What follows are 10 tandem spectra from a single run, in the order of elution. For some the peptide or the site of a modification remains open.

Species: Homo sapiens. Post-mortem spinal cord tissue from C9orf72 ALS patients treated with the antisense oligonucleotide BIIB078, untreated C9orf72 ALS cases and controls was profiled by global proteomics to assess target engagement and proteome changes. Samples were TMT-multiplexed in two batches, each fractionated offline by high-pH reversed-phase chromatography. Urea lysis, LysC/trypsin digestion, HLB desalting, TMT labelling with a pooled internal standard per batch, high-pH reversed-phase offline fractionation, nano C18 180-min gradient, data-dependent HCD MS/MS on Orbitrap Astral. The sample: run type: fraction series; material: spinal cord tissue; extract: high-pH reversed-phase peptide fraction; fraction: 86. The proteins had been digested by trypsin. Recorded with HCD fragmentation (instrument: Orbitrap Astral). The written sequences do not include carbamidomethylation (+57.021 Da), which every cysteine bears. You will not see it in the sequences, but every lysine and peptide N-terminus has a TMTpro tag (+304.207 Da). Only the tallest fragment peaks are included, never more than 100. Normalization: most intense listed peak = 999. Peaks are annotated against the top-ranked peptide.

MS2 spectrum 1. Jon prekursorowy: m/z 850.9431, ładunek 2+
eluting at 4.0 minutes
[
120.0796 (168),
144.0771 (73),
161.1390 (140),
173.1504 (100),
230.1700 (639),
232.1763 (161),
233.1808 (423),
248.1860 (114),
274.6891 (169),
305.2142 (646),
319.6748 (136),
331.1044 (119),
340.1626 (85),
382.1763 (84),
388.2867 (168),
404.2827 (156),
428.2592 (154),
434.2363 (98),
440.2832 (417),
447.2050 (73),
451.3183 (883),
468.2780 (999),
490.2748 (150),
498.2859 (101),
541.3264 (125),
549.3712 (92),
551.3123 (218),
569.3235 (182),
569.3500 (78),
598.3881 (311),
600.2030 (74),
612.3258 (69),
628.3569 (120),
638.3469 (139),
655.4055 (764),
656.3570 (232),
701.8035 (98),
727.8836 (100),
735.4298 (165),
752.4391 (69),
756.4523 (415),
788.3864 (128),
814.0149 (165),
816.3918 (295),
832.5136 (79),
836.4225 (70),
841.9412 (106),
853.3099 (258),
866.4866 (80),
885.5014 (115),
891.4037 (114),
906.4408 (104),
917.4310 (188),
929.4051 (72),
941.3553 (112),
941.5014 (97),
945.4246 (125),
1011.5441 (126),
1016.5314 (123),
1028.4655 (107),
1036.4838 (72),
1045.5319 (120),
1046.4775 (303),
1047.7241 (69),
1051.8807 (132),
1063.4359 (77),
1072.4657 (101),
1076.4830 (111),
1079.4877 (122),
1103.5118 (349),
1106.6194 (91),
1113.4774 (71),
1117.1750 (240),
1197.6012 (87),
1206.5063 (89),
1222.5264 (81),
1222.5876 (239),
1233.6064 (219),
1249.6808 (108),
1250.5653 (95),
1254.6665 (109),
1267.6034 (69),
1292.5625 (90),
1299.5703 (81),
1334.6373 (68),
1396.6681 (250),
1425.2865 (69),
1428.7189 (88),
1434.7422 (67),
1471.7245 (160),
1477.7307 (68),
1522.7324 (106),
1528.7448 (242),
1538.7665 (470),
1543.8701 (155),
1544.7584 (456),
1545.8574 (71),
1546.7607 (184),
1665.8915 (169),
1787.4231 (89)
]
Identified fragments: 451.3183 -> y1 +K | 598.3881 -> y2 +F | 655.4055 -> y3 +G | 756.4523 -> y4 +T | 885.5014 -> y5 +E | 1045.5319 -> y6 +C | 1233.6064 -> y8 +TS | 468.2780 -> b1 +Y | 569.3235 -> b2 +T | 656.3570 -> b3 +S | 816.3918 -> b4 +C | 945.4246 -> b5 +E | 1046.4775 -> b6 +T | 1103.5118 -> b7 +G | 1250.5653 -> b8 +F | 551.3123 -> b2-H2O | 638.3469 -> b3-H2O | 1028.4655 -> b6-H2O | 440.2832 -> a1 | 541.3264 -> a2 | 628.3569 -> a3 | 917.4310 -> a5 | 841.9412 -> precursor-H2O++ | 120.0796 -> imm(F) | 305.2142 -> tag ion
Shortlist: {"YTSCETGFK": "99%"}
Calculated monoisotopic mass: 1699.8737 Da
Explained intensity: 43%

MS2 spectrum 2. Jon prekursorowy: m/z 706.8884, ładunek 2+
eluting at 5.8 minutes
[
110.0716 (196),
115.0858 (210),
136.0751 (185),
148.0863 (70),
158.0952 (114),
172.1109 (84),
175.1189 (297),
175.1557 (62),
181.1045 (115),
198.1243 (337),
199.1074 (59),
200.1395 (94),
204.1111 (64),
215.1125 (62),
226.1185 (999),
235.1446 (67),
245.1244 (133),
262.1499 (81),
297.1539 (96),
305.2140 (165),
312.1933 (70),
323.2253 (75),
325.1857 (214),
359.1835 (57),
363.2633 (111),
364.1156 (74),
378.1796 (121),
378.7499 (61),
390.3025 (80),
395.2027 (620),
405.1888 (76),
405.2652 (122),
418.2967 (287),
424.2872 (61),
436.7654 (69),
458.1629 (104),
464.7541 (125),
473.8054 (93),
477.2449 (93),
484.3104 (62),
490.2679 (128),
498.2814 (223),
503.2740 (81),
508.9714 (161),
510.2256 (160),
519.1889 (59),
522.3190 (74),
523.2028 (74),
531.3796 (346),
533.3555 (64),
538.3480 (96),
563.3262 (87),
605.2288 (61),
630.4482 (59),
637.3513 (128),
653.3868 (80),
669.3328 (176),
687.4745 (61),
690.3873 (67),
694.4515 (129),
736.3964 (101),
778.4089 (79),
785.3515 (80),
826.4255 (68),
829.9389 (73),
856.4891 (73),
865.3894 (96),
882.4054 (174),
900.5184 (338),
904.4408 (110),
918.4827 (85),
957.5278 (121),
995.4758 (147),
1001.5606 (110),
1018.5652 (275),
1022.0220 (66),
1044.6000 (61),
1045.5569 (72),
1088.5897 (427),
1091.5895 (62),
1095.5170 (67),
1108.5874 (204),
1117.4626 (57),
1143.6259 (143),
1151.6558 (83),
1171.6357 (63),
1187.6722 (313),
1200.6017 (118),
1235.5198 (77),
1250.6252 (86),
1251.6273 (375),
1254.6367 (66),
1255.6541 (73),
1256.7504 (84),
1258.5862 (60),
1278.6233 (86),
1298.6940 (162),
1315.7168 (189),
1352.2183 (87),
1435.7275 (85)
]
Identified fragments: 175.1189 -> y1 +R | 395.2027 -> y3 +YG | 510.2256 -> y4 +D | 882.4054 -> y8 | 995.4758 -> y9 +L | 418.2967 -> b1 +L | 531.3796 -> b2 +L | 630.4482 -> b3 +V | 687.4745 -> b4 +G | 1018.5652 -> b7 +SED | 158.0952 -> y1-NH3 | 215.1125 -> y2-NH3 | 378.1796 -> y3-NH3 | 390.3025 -> a1 | 136.0751 -> imm(Y) | 305.2140 -> tag ion
Shortlist: {"LLVGSEDYGR": "99%"}
Calculated monoisotopic mass: 1411.7632 Da
Explained intensity: 23%

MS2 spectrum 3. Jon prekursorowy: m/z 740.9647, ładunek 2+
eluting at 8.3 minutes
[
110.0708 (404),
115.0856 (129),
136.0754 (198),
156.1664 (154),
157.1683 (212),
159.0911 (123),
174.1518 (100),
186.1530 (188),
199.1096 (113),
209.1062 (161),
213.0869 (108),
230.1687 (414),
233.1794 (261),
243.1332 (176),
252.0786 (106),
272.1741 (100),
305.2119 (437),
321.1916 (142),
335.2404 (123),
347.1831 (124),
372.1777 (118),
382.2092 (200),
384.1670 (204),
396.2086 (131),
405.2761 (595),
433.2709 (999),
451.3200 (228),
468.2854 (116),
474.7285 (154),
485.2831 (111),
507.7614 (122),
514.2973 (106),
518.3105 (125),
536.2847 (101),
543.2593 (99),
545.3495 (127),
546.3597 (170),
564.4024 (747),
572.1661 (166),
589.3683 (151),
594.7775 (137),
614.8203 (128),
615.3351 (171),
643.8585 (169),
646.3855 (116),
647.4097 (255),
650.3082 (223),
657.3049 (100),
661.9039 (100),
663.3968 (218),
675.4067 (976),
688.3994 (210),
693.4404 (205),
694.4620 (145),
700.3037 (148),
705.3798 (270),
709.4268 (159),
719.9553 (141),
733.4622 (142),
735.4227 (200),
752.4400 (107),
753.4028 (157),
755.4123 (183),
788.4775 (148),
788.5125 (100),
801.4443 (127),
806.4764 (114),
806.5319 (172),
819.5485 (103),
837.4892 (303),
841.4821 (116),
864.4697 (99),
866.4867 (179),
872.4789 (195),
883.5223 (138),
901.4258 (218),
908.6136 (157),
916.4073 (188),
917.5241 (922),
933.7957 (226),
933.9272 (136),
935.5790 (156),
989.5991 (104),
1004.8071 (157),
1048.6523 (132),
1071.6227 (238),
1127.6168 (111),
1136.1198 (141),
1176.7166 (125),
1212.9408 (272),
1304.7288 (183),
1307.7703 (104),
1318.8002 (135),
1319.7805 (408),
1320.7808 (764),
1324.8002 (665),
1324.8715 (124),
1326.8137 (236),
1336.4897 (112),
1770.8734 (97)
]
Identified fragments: 451.3200 -> y1 +K | 564.4024 -> y2 +I | 693.4404 -> y3 +E | 806.5319 -> y4 +L | 935.5790 -> y5 +E | 468.2854 -> y5++ | 1048.6523 -> y6 +L | 433.2709 -> b1 +Q | 546.3597 -> b2 +L | 675.4067 -> b3 +E | 788.4775 -> b4 +L | 917.5241 -> b5 +E | 788.5125 -> y4-H2O | 405.2761 -> a1 | 647.4097 -> a3 | 372.1777 -> internal ELE | 305.2119 -> tag ion
Shortlist: {"QLELEIK": "50%", "QLELELK": "50%"}
The sequence fits with Ile and with Leu.

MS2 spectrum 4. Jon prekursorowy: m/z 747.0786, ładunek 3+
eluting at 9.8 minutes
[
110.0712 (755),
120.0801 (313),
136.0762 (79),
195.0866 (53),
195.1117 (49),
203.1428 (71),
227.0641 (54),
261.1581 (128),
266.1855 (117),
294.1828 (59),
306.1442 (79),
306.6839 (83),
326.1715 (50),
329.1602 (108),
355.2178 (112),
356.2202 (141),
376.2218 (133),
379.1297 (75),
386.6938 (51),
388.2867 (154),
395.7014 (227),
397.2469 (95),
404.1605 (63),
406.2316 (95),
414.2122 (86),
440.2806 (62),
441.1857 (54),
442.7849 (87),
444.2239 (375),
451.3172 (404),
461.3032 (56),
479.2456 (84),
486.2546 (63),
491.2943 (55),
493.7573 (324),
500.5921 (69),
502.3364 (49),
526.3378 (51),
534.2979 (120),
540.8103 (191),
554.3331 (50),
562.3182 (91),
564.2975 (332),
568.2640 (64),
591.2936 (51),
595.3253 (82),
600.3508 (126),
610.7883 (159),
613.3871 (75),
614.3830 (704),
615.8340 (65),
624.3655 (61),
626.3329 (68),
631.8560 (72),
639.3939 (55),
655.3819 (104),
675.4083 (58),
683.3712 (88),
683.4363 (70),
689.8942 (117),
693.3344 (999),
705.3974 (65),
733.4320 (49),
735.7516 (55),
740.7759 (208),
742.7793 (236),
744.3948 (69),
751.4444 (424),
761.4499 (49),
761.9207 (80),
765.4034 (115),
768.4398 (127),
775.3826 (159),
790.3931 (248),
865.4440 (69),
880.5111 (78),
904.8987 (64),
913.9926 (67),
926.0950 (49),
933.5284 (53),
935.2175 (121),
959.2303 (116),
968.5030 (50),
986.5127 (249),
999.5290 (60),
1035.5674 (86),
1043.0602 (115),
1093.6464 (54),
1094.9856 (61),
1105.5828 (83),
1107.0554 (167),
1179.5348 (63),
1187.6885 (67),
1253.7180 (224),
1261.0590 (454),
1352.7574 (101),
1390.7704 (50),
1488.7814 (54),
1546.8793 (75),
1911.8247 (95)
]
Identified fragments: 451.3172 -> y1 +K | 614.3830 -> y2 +Y | 751.4444 -> y3 +H | 376.2218 -> y3++ | 1253.7180 -> y7 | 1546.8793 -> y10 +PPV | 564.2975 -> b3 +GSD | 693.3344 -> b4 +E | 790.3931 -> b5 +P | 986.5127 -> b7 +PV | 1488.7814 -> b11 | 733.4320 -> y3-H2O | 968.5030 -> b7-H2O | 294.1828 -> internal PPV | 356.2202 -> internal LEI | 414.2122 -> internal IHY | 554.3331 -> internal PPVFL | 683.3712 -> internal PPVFLE | 110.0712 -> imm(H) | 120.0801 -> imm(F) | 136.0762 -> imm(Y)
Shortlist: {"GSDEPPVFLEIHYK": "99%"}
Calculated monoisotopic mass: 2238.2182 Da
Explained intensity: 41%

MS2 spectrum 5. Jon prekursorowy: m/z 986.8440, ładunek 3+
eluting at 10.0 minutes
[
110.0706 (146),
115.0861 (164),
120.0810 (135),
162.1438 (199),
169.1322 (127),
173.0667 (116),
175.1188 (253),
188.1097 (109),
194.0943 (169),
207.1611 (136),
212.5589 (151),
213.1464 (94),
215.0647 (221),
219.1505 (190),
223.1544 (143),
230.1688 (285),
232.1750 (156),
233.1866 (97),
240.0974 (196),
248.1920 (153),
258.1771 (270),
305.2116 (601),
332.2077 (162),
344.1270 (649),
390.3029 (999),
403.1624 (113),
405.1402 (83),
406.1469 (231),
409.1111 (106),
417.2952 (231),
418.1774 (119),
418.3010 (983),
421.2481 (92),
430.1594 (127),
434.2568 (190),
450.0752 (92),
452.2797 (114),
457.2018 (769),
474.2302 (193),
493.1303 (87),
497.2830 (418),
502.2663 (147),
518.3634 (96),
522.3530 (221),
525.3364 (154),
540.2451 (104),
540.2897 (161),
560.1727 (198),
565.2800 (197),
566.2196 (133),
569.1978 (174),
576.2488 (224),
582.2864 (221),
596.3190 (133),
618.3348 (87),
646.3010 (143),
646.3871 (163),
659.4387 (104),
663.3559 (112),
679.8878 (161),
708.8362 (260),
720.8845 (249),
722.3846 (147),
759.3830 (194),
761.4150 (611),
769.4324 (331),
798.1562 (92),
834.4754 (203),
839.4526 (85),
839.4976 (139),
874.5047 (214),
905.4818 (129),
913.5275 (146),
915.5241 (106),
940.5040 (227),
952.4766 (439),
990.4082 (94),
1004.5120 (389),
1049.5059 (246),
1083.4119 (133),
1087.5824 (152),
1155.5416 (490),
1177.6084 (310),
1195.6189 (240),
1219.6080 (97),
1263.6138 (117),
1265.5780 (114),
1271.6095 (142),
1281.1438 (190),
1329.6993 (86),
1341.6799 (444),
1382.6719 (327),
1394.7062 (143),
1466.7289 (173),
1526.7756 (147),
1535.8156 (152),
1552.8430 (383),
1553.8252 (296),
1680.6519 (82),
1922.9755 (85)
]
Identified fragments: 175.1188 -> y1 +R | 474.2302 -> y4 +PSD | 497.2830 -> y6++ +SK | 1195.6189 -> y8 +SD | 1552.8430 -> y11 +PFL | 418.3010 -> b1 +I | 646.3871 -> b3 +PM | 761.4150 -> b4 +D | 874.5047 -> b5 +I | 457.2018 -> y4-NH3 | 1177.6084 -> y8-H2O | 1535.8156 -> y11-NH3 | 390.3029 -> a1 | 344.1270 -> internal PMD | 405.1402 -> internal M[+15.9949]EQ | 120.0810 -> imm(F) | 305.2116 -> tag ion
Shortlist: {"IPMDIM[+15.9949]EQQPFLSDSKPSDR": "90%"}
Calculated monoisotopic mass: 2957.5124 Da
Explained intensity: 33%

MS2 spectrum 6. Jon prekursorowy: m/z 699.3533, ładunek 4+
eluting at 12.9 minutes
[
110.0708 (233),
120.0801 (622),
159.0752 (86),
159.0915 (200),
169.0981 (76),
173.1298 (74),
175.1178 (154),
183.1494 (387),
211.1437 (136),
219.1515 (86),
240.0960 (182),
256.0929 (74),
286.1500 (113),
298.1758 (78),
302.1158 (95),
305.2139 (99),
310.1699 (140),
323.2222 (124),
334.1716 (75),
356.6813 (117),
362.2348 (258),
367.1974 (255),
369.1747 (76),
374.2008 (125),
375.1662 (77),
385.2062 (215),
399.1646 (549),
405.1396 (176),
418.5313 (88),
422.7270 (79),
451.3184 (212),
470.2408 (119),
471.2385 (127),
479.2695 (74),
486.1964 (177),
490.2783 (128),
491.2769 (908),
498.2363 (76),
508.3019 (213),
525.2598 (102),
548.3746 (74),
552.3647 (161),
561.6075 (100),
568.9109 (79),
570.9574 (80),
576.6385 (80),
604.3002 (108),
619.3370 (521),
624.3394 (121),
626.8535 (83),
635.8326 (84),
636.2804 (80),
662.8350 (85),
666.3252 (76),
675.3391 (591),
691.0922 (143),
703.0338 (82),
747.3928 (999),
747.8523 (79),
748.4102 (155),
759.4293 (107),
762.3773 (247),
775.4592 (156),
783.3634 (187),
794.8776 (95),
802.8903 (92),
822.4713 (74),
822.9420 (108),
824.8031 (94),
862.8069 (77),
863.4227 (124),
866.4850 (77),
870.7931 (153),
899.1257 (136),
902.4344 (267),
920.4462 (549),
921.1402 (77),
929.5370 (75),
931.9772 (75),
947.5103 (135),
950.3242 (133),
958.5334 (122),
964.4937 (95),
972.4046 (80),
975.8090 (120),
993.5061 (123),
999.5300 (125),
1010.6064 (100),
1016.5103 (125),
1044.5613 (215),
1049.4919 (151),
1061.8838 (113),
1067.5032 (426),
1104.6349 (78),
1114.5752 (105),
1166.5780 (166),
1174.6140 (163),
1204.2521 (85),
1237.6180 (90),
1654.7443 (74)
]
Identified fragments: 175.1178 -> y1 +R | 675.3391 -> y6 | 762.3773 -> y7 +S | 863.4227 -> y8 +T | 920.4462 -> y9 +G | 1067.5032 -> y10 +F | 1166.5780 -> y11 +V | 362.2348 -> b1 +G | 491.2769 -> b2 +E | 619.3370 -> b3 +Q | 747.3928 -> b4 +Q | 1044.5613 -> b7 +PIS | 286.1500 -> y2-NH3 | 902.4344 -> y9-H2O | 1049.4919 -> y10-H2O | 525.2598 -> y10-H2O++ | 1114.5752 -> b8-NH3 | 159.0752 -> internal GT | 183.1494 -> internal PI-CO | 211.1437 -> internal PI | 298.1758 -> internal PIS | 385.2062 -> internal PISS | 399.1646 -> internal PWD | 486.1964 -> internal SPWD | 498.2363 -> internal PWDV | 120.0801 -> imm(F) | 159.0915 -> imm(W) | 305.2139 -> tag ion
Shortlist: {"GEQQPISSPWDVVFGTSGSEVQR": "99%"}
Calculated monoisotopic mass: 2793.3894 Da
Explained intensity: 51%

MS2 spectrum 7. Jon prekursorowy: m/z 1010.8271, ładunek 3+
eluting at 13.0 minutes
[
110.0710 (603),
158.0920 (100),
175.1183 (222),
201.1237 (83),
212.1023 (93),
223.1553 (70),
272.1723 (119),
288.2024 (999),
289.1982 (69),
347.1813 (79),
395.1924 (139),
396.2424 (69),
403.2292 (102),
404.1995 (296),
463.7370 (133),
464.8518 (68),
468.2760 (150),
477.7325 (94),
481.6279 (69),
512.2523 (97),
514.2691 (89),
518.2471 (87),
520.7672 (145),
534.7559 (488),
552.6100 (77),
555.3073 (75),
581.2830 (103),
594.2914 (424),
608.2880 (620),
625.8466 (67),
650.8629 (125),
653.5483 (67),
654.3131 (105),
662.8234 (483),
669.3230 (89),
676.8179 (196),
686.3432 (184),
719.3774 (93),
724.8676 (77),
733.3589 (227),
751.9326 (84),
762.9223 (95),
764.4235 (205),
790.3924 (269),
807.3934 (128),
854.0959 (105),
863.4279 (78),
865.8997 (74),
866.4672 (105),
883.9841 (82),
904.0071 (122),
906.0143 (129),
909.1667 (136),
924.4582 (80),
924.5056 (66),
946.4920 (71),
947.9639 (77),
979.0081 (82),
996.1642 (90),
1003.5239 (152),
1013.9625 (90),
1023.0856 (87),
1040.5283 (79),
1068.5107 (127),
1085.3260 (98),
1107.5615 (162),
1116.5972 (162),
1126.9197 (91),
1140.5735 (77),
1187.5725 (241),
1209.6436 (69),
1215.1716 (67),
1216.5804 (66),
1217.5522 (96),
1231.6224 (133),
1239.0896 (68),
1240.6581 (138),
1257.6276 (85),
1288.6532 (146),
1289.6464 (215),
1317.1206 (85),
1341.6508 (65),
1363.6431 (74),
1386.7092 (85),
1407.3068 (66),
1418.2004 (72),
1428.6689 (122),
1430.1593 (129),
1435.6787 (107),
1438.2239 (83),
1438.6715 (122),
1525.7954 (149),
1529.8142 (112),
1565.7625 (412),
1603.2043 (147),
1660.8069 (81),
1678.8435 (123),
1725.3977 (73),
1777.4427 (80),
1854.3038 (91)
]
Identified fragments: 175.1183 -> y1 +R | 288.2024 -> y2 +L | 403.2292 -> y3 +D | 686.3432 -> y6 +GPE | 946.4920 -> y8 +FL | 1003.5239 -> y9 +G | 1116.5972 -> y10 +L | 1231.6224 -> y11 +D | 1288.6532 -> y12 +G | 1565.7625 -> y14 +NY | 1678.8435 -> y15 +I | 468.2760 -> b1 +Y | 555.3073 -> b2 +S | 807.3934 -> b4 +HD | 404.1995 -> b4++ | 477.7325 -> b5++ +F | 1068.5107 -> b6 +N | 534.7559 -> b6++ | 608.2880 -> b7++ +F | 676.8179 -> b8++ +H | 733.3589 -> b9++ +I | 1428.6689 -> b22++ | 158.0920 -> y1-NH3 | 669.3230 -> y6-NH3 | 1660.8069 -> y15-H2O | 395.1924 -> b4-H2O++ | 110.0710 -> imm(H) | 1289.6464 -> y12 13C
Shortlist: {"YSHDFNFHINYGDLGFLGPEDLR": "99%"}
Calculated monoisotopic mass: 3029.4633 Da
Explained intensity: 45%

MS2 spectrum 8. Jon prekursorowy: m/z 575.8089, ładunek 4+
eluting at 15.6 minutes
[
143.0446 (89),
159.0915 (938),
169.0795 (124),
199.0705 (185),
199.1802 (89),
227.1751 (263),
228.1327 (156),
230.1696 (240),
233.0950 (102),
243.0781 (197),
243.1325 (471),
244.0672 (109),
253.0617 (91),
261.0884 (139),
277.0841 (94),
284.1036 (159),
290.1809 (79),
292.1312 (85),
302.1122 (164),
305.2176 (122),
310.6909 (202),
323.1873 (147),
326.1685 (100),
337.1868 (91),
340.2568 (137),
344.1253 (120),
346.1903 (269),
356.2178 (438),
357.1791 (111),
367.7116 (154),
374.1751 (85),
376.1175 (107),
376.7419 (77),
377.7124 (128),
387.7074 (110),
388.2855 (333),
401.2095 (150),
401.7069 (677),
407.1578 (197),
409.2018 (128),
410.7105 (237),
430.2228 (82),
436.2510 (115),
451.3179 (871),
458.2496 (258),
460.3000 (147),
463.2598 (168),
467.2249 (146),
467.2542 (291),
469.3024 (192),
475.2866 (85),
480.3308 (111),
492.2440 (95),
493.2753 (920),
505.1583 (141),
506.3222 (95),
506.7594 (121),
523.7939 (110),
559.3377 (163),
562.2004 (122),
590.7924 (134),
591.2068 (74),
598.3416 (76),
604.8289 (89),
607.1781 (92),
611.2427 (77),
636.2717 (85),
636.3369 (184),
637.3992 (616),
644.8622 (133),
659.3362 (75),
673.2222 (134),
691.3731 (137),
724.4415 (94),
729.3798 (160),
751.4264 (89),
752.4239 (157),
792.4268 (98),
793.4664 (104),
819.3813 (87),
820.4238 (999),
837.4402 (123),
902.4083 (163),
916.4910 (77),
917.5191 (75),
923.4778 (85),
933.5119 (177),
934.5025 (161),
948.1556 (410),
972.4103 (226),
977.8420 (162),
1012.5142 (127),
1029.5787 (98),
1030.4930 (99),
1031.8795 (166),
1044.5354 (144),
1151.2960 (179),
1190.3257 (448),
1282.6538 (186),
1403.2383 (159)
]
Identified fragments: 451.3179 -> y1 +K | 637.3992 -> y2 +W | 752.4239 -> y3 +D | 1012.5142 -> y5 +ME | 506.7594 -> y5++ | 436.2510 -> b1 +M | 493.2753 -> b2 +G | 691.3731 -> b4 +PT | 820.4238 -> b5 +E | 933.5119 -> b6 +L | 310.6909 -> y2-NH3++ | 367.7116 -> y3-H2O++ | 792.4268 -> a5 | 340.2568 -> internal LLI | 356.2178 -> internal ELL | 374.1751 -> internal IEM | 376.1175 -> internal MED | 469.3024 -> internal ELLI | 505.1583 -> internal EMED | 159.0915 -> imm(W)
Shortlist: {"MGPTELLIEMEDWK": "99%"}
Calculated monoisotopic mass: 2299.2089 Da
Explained intensity: 35%

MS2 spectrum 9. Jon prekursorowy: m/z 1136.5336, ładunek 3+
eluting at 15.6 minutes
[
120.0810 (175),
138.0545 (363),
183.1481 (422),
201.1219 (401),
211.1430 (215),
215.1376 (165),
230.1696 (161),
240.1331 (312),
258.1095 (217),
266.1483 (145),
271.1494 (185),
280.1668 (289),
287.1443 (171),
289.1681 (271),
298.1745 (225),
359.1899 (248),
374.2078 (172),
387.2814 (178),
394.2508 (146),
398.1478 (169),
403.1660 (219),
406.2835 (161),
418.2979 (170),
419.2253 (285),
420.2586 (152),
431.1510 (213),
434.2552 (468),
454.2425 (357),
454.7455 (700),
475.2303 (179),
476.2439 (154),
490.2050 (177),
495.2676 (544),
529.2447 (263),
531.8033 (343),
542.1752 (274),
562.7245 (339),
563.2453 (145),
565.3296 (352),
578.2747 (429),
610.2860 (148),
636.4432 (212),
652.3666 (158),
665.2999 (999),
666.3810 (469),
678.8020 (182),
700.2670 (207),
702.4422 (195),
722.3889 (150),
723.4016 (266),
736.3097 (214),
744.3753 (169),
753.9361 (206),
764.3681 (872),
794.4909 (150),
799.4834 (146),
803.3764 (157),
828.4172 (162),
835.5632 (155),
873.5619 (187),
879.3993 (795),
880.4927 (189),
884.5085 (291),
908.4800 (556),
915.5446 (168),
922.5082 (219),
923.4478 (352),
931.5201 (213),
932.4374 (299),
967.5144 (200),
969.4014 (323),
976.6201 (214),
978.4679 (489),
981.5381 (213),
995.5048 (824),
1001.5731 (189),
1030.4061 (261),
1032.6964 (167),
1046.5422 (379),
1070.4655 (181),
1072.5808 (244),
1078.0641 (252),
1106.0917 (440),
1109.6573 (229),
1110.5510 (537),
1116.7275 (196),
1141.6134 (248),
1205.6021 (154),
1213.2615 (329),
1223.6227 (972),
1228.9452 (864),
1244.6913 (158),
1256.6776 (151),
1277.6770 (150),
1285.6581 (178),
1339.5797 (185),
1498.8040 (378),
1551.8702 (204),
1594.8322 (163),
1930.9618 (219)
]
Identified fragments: 578.2747 -> y5 | 665.2999 -> y6 +S | 764.3681 -> y7 +V | 879.3993 -> y8 +D | 978.4679 -> y9 +V | 418.2979 -> b1 +L | 565.3296 -> b2 +M[+15.9949] | 652.3666 -> b3 +S | 723.4016 -> b4 +A | 908.4800 -> b6 +NA | 995.5048 -> b7 +S | 1110.5510 -> b8 +D | 1223.6227 -> b9 +L | 271.1494 -> y2-H2O | 931.5201 -> b7-CH4SO | 1046.5422 -> b8-CH4SO | 1205.6021 -> b9-H2O | 1256.6776 -> b10-CH4SO | 967.5144 -> a7 | 280.1668 -> internal PLS-H2O | 298.1745 -> internal PLS | 403.1660 -> internal IEC | 120.0810 -> imm(F)
Shortlist: {"LM[+15.9949]SANASDLPLSIECFMNDVDVSGTMNR": "90%"}
Calculated monoisotopic mass: 3406.5838 Da
Explained intensity: 33%

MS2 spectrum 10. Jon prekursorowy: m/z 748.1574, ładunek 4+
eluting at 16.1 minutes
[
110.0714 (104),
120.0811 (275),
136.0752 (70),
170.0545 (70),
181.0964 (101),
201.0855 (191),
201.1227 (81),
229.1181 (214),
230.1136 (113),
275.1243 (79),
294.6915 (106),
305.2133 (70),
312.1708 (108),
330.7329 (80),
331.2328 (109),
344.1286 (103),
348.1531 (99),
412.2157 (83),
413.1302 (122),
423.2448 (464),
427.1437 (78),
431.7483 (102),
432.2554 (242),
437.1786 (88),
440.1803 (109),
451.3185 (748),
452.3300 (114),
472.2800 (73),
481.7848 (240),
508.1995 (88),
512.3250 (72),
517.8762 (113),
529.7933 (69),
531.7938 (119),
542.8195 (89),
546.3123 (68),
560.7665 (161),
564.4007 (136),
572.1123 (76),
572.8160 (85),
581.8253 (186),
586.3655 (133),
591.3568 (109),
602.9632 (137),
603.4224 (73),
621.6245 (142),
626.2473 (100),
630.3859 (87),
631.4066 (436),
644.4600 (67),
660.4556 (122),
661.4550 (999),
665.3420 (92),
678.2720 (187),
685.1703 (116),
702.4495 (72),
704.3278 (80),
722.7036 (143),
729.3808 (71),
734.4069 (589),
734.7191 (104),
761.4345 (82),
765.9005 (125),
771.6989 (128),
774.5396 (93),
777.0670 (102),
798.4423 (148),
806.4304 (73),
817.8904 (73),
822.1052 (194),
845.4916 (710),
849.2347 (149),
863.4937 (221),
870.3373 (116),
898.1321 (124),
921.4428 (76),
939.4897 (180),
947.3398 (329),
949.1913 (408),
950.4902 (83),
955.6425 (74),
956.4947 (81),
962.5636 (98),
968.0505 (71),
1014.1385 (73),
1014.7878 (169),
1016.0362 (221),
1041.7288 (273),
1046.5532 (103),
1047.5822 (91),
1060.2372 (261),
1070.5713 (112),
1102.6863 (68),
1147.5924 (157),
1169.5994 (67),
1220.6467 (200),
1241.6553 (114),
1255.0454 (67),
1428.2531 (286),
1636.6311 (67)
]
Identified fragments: 451.3185 -> y1 +K | 564.4007 -> y2 +L | 661.4550 -> y3 +P | 331.2328 -> y3++ | 774.5396 -> y4 +I | 631.4066 -> b3 +VNL | 863.4937 -> b5 +MT | 962.5636 -> b6 +V | 845.4916 -> b5-H2O | 348.1531 -> internal FEA | 440.1803 -> internal YFE | 120.0811 -> imm(F) | 136.0752 -> imm(Y) | 305.2133 -> tag ion
Shortlist: {"VNLMTVEALEEGDYFEAIPLK": "90%"}
Calculated monoisotopic mass: 2988.6015 Da
Explained intensity: 27%